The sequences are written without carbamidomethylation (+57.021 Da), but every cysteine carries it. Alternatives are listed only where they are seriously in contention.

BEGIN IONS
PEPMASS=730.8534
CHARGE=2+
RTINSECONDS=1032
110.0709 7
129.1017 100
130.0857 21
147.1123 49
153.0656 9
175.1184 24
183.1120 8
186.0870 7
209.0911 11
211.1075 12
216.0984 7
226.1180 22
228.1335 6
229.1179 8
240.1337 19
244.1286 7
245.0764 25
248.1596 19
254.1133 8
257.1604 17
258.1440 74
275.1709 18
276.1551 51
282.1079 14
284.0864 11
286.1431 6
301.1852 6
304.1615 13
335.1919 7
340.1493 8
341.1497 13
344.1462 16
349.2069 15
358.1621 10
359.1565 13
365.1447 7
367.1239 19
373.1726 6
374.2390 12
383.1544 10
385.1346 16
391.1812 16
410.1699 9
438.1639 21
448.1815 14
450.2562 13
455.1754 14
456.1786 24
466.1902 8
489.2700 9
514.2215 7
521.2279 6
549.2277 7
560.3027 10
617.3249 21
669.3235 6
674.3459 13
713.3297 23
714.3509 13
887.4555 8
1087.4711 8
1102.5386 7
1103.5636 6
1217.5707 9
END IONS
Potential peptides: {"DKDNTNVNADVQK": "high, 99%"}
Chemical formula: C58H97N19O25
Calculated monoisotopic mass: 1459.6903 Da
Mass error: +1.3 ppm
Matched intensity: 40%
Bond coverage: 9 of 12
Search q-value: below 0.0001
Protein match: E3 ubiquitin-protein ligase MIB1 (MIB1, Q86YT6)
Protein's organism: Homo sapiens
Ions assigned: 129.1017 [y1-18]; 258.1440 [y2-17]; 147.1123 [y1]; 226.1180 [b2-18]; 130.0857 [y1-17]; 275.1709 [y2]; 257.1604 [y2-18]; 359.1565 [b3]; 674.3459 [y6]; 374.2390 [y3]; 560.3027 [y5]; 1217.5707 [y11]; 489.2700 [y4]; 887.4555 [y8]; 1087.4711 [b10]; 244.1286 [b2]; 1102.5386 [y10]

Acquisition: Sample: Homo sapiens. The study asks which human proteins physically associate with Amuc_2172, a GCN5-related acetyltransferase from Akkermansia muciniphila that acts as a histone lactylation transferase. HEK293T cells expressing Flag-tagged Amuc_2172 or a control vector were subjected to anti-Flag immunoprecipitation, and the co-purified proteins were identified by LC-MS/MS. Sample conditions: strain: HEK293T; material: cells; genotype: control vector; treatment: control (empty vector); extract: anti-Flag immunoprecipitation. The protease here was trypsin. Run on Orbitrap Fusion Lumos, fragmented with HCD.